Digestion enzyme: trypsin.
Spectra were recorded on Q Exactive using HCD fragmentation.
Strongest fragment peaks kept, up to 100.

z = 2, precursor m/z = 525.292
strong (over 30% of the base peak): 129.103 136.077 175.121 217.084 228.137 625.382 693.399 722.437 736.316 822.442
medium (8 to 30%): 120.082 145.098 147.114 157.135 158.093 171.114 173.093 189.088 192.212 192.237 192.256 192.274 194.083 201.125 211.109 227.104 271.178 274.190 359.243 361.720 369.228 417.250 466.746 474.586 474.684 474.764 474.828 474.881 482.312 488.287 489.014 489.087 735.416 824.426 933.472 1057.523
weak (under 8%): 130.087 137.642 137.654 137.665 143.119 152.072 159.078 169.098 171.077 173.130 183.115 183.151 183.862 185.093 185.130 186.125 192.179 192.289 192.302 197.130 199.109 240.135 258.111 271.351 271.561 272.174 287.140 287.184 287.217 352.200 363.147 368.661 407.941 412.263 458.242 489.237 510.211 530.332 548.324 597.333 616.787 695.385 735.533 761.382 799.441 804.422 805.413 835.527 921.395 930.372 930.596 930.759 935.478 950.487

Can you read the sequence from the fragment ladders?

The precursor ion (m/z 525.292, charge 2+) has a neutral mass of 1048.569 Da.

y series, reading in from the C-terminus, initial value water plus a proton (19.018):
y1 175.121: +156.103 = R
y2 274.190: +99.069 = V
y3 417.250: +143.060 = E(+14.02)
y4 530.332: +113.082 = L/I
y5 693.399: +163.067 = Y
y6 822.442: +129.043 = E
Step from the final y ion to the whole peptide (MH+): 227.13 = perhaps A + R, or L/I + N, or Q + V (order unknown)

Partial sequence: (227.13 Da)EYLE(me)VR. Mass does not tell L from I, so L stands for either.

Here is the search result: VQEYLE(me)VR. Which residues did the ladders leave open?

VQ weighs 227.127, for the gap of 227.13.
Total: 1048.555 Da calculated, 1048.569 Da from the precursor.

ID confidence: 90%
Ions assigned: 136.077 immonium Y, 158.093 y1-NH3, 175.121 y1, 211.109 b2-NH3, 228.137 b2, 274.190 y2, 417.250 y3, 466.746 y7-H2O++, 530.332 y4, 693.399 y5, 805.413 y6-NH3, 822.442 y6, 933.472 y7-NH3